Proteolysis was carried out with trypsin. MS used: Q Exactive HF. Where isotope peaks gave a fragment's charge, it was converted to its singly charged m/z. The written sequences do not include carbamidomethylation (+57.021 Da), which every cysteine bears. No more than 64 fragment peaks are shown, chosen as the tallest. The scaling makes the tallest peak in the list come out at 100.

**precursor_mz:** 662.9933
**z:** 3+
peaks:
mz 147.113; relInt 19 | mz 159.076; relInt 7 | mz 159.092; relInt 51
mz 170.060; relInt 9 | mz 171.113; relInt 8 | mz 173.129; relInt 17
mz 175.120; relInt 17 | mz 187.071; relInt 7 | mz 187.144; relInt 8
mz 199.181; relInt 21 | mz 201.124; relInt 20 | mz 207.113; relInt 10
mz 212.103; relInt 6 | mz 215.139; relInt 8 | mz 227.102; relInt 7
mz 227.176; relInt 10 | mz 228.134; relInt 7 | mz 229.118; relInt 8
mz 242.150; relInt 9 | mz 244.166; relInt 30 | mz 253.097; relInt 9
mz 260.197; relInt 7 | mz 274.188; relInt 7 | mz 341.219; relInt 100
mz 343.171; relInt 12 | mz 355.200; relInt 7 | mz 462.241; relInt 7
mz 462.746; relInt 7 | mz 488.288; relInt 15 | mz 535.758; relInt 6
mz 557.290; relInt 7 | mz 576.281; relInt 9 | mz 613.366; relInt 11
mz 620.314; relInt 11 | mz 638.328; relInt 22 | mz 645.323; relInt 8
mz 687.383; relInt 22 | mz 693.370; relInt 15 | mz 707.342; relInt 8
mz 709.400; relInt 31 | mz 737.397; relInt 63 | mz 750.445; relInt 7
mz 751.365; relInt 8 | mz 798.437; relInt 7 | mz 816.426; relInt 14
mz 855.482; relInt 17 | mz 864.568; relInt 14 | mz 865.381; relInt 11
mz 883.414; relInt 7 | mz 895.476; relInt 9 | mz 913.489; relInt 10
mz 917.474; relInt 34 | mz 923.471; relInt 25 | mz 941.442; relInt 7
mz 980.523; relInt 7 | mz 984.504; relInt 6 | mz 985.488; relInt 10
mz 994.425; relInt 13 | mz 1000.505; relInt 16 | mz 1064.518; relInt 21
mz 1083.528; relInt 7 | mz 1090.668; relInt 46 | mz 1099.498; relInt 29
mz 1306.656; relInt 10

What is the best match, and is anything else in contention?
GERPPTVWM(ox)TEAQFPPK (0.99)

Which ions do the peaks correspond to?
y1 = 147.11, a2 = 159.08, imm(W) = 159.09, y3^2 = 171.11, internal TV-CO = 173.13, b2 = 187.07, internal TV = 201.12, b4-NH3^2 = 212.10, y2 = 244.17, y3 = 341.22, b3 = 343.17, b8^2 = 462.24, b8^2 13C = 462.75, y4 = 488.29, b9^2 = 535.76, b6-H2O = 620.31, b6 = 638.33, y6 = 687.38, a7 = 709.40, b7 = 737.40, y7 = 816.43, a8 = 895.48, y8 = 917.47, b8 = 923.47, y9-CH4SO = 1000.51, y9 = 1064.52

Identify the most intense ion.
Peak m/z 341.219 -> y3: the last 3 residues (PPK), charge 1+.

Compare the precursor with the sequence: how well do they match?
The mass error is -4.5 ppm, as the calculated m/z is 662.9963.

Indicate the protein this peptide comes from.
Cytochrome P450 (SMACR_03578, A0A8S9A629), residues 880 to 896.